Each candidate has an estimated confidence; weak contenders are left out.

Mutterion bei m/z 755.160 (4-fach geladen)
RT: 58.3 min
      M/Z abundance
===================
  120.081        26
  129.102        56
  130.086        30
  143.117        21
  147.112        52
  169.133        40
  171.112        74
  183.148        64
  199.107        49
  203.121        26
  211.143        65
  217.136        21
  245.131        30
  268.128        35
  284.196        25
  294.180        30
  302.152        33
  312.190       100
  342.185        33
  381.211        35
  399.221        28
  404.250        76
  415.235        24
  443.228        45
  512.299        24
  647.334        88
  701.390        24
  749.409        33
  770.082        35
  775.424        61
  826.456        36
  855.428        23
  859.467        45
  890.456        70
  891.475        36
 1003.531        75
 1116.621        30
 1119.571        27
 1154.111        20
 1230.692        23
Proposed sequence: TPLMVAVLNNHEELVQLLLDKGADASVK
Reliability: 0.90
Calculated monoisotopic mass: 3016.6267 Da
Matched intensity: 68%
Source protein: Fibronectin type 3 and ankyrin repeat domains protein 1 (FANK1, Q8TC84)
Protein positions: 280-307
Species: Homo sapiens
Residues the ladder does not order: T1-P2, V5-L17, G22-D24, A25-V27
Peak assignments: 312.190 b3 | 647.334 y7 | 404.250 y4 | 1003.531 y10 | 171.112 a2 | 890.456 y9 | 211.143 internal PL | 183.148 internal PL-CO | 775.424 y8 | 129.102 y1-H2O | 147.112 y1 | 199.107 b2 | 443.228 b4 | 302.152 internal MVA | 342.185 internal PLM | 1116.621 y11 | 130.086 y1-NH3 | 294.180 b3-H2O | 245.131 internal LM | 284.196 a3 | 415.235 a4 | 217.136 internal LM-CO

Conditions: The sample was taken from Homo sapiens. Protease for the digest: trypsin. The spectra were recorded with HCD fragmentation.